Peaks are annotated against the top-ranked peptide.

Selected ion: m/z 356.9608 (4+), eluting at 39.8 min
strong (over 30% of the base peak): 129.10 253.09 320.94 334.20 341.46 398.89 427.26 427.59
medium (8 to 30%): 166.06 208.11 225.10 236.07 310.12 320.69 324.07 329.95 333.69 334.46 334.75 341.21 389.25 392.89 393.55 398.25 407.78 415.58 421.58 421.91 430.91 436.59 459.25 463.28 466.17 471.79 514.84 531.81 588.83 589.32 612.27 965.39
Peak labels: y9^2 514.84, b2 253.09, b3 310.12, b6 612.27, b11^3 398.89, b12^3 436.59, b5-H2O 466.17, b10-H2O^2 531.81, b11-H2O^2 588.83, b11-NH3^2 589.32, a2 225.10
Candidates:
* DHGSSKVKLKNLV, almost certain
Mods: none | Elemental formula: C62H109N19O19 | Monoisotopic mass: 1423.8147 Da | Mass error: -0.4 ppm | Matched intensity: 30% | Bonds covered: 6 of 12 | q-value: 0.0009

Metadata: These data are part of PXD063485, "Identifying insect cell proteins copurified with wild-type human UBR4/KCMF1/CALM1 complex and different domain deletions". The sample material stems from Trichoplusia ni. The sample: strain: High Five cells; material: purified recombinant human UBR4/KCMF1/CALM1 complex with copurified insect proteins; extract: HisTrap affinity and size-exclusion purification. The protease used was Asp-N. Mass spectrometer: Orbitrap Exploris 480. Fragmentation method: HCD.